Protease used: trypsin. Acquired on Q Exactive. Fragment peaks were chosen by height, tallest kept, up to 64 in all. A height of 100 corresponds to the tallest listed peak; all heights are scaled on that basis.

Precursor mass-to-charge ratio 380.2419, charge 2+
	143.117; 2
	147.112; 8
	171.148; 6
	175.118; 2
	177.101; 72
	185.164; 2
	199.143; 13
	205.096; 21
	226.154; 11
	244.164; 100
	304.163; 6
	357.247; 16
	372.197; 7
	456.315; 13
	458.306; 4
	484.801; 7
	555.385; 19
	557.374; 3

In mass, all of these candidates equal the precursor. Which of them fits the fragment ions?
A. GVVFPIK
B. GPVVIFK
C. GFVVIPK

C

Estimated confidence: very high
Identified fragments: 147.11 -> y1, 171.15 -> int VV-CO, 177.10 -> a2, 199.14 -> int VV, 205.10 -> b2, 226.15 -> y2-H2O, 244.16 -> y2, 304.16 -> b3, 357.25 -> y3, 456.32 -> y4, 555.39 -> y5